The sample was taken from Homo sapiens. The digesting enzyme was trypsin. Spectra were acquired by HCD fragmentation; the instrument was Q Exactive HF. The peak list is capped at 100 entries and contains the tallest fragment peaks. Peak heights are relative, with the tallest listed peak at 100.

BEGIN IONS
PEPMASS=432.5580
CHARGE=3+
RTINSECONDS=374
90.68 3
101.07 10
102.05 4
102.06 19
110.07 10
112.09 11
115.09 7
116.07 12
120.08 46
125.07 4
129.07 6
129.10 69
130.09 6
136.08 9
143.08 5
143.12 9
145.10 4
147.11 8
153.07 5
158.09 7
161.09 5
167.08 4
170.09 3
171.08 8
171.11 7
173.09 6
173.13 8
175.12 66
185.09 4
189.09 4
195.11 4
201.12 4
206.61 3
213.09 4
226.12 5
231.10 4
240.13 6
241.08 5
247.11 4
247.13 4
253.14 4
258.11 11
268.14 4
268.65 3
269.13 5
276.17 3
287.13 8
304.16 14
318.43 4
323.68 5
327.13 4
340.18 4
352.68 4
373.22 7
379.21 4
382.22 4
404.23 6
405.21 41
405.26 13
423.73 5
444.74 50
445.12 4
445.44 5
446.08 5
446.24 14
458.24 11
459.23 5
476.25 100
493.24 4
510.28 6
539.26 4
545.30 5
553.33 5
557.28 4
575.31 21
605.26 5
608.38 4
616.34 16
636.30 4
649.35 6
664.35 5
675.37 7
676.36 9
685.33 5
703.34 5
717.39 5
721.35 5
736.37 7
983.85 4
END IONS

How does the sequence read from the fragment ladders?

With a charge of 3+, the precursor at m/z 432.5580 amounts to 1294.652 Da as a neutral molecule.

y-ion ladder, read starting at the C-terminus, from H2O plus a proton (19.018):
y1 175.12: +156.10 = R
y2 304.16: +129.04 = E
y3 405.21: +101.05 = T
y4 476.25: +71.04 = A
y5 575.31: +99.06 = V
y6 676.36: +101.05 = T
Intact peptide (MH+) less the final y ion: 619.30 = an open gap

Here is the b series, read from the N-terminus and starting from a proton (1.007):
b2 276.17: +275.16 = a gap, perhaps F + K
b3 404.23: +128.06 = Q
b? 721.35: +317.12 = a gap, perhaps M + W

Across the two ladders, b 404.23 to the complement of y 676.36: 216.08 = a gap, perhaps D + T, or E + S

From these steps alone: [gap 275.16]Q[gap 216.08]TVATER.

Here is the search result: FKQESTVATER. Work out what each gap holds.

The gap of 275.16 is FK, calculated 275.163.
The gap of 216.08 is ES, calculated 216.075.
Whole peptide: calculated 1294.652 Da, measured 1294.652.

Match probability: 0.98
Marked peaks: 101.07: Q immonium | 102.06: E immonium | 112.09: R-NH3 immonium | 120.08: F immonium | 158.09: y1-NH3+ | 175.12: y1+ | 276.17: b2+ | 287.13: y2-NH3+ | 304.16: y2+ | 404.23: b3+ | 405.21: y3+ | 458.24: y4-H2O+ | 476.25: y4+ | 575.31: y5+ | 676.36: y6+ | 703.34: b6-H2O+ | 721.35: b6+